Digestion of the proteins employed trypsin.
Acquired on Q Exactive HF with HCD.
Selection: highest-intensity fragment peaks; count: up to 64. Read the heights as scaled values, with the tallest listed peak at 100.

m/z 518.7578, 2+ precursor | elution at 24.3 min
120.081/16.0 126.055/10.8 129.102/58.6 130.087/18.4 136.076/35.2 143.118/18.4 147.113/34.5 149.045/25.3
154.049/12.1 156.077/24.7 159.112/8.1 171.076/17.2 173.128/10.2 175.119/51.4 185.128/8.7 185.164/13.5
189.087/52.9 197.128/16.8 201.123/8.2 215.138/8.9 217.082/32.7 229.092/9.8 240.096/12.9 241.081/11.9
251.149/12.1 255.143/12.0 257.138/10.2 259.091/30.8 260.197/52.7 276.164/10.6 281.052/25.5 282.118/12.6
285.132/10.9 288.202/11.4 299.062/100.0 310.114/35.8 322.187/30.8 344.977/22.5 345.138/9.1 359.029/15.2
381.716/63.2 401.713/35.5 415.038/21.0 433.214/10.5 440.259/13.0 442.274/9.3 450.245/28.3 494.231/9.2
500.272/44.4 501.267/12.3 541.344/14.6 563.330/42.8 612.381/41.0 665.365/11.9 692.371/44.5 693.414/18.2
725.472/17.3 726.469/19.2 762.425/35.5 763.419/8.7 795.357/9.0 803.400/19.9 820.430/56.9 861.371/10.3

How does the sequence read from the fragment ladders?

At charge 2+, a precursor m/z of 518.7578 gives a neutral mass of 1035.501 Da.

y series | from C-terminus | start H2O + H+ (19.018):
y1 175.119: +156.101 = R
y2 322.187: +147.068 = F
y3 450.245: +128.058 = Q
y4 563.330: +113.085 = L/I
y5 692.371: +129.041 = E
y6 820.430: +128.059 = Q
Remainder from the last y ion to MH+: 216.08 = a gap that could be C + L/I, or D + T, or E + S

b ladder, starting at 1.007 for a proton, read from the N-terminus:
b2 217.082: +216.075 = a gap that could be C + L/I, or D + T, or E + S
b3 345.138: +128.056 = Q

What the steps support is (216.075 Da)QELQFR; they leave the rest open. Each L may be isoleucine.

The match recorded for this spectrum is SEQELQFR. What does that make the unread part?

Gap 216.075 -> SE (216.075)
The peptide's calculated mass is 1035.499 Da.

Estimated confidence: confident
Explained peaks: imm(F) (120.08); y1 (175.12); a2 (189.09); b2 (217.08); y2 (322.19); b3 (345.14); y6-H2O^2+ (401.71); y3 (450.25); y4 (563.33); y5 (692.37); y6-NH3 (803.40); y6 (820.43)